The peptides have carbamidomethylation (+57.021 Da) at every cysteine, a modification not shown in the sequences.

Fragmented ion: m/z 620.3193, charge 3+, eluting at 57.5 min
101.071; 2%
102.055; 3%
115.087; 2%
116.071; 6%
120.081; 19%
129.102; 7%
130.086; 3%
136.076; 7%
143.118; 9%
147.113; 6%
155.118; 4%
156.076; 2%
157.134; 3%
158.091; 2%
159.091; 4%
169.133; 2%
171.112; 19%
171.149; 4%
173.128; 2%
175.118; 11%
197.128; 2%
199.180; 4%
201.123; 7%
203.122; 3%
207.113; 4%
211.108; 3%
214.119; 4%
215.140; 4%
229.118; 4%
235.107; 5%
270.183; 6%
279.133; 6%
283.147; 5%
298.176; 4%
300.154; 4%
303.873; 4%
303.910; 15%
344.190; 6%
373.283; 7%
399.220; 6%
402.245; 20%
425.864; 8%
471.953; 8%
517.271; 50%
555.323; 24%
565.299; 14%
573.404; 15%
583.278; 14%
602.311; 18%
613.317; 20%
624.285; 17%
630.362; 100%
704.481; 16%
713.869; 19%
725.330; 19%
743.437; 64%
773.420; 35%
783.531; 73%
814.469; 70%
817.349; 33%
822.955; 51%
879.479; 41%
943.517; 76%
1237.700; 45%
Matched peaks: 102.055 -> imm(E), 158.091 -> y1-NH3, 175.118 -> y1, 197.128 -> b2-H2O, 201.123 -> internal EV-CO, 211.108 -> internal EV-H2O, 215.140 -> b2, 229.118 -> internal EV, 300.154 -> internal AEV, 402.245 -> y3, 517.271 -> y4, 613.317 -> y11-NH3++, 630.362 -> y5, 743.437 -> y6, 814.469 -> y7, 817.349 -> b8, 943.517 -> y8
Potential peptides:
1. ITDTDAAEVEALIDNLR (99%)
Modifications: none
Precursor error: +2.2 ppm
Bonds covered: 9 of 16
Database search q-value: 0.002
Protein: Uncharacterized protein (PPAR00522_LOCUS7937, A0A7S0YBV2)
Location: 290-306
Observed mass: 1857.936 Da
Order taken from the database: I1-T2, D3-E8, N15-L16

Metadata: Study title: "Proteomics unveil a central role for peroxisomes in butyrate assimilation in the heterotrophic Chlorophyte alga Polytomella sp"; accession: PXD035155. Organism(s): Polytomella sp. SAG 198.80. Sample conditions: strain: SAG 198.80; material: cells; medium: HBP medium with butyrate (1 gC/L); time: exponential growth phase. Enzymatic digestion was performed using trypsin. Instrument of acquisition: Q Exactive HF.